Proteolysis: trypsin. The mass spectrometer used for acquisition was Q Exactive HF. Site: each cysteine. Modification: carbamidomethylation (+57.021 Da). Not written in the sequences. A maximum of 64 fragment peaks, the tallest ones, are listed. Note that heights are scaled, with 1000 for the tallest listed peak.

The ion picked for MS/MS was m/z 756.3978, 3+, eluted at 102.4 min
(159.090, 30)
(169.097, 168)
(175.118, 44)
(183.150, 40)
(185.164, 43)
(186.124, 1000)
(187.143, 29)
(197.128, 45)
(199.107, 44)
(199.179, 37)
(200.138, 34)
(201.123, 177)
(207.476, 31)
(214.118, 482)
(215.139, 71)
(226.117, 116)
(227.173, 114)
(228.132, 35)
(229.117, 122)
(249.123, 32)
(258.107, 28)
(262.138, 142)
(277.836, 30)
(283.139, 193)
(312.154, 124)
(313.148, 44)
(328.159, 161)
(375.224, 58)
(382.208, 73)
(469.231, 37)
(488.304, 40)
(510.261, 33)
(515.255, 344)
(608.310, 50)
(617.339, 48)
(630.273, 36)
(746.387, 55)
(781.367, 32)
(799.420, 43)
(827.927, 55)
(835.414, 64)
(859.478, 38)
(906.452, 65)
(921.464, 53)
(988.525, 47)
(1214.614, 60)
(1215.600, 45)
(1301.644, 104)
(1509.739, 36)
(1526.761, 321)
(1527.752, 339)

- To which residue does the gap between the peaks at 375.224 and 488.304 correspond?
  The two peaks differ by 113.080; this matches leucine or isoleucine (L/I), residue mass 113.084.

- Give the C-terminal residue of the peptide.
  Lysine, K.

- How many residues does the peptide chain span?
  20 residues in total.

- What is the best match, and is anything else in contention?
  - NVNVSVKPQSPEELEELLDK 99%

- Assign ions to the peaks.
  186.12 → a_2
199.18 → int. LL-CO
201.12 → int. LD-CO
214.12 → b_2
226.12 → int. PQ
227.17 → int. LL
229.12 → int. LD
262.14 → y_2
313.15 → int. PQS
328.16 → b_3
375.22 → y_3
469.23 → int. PEEL
488.30 → y_4
617.34 → y_5
746.39 → y_6
827.93 → y_14 2+
859.48 → y_7
988.53 → y_8
1214.61 → y_10
1215.60 → y_10 isotope
1301.64 → y_11
1509.74 → y_13-NH3
1526.76 → y_13
1527.75 → y_13 isotope

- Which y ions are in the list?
  y2, y3, y4, y5, y6, y7, y8, y10, y11, y13 and y14.

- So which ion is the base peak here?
  The annotation at m/z 186.124 is a_2, which stands for the first 2 residues (NV), charge 1+, minus CO.

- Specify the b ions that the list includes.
  b2 and b3.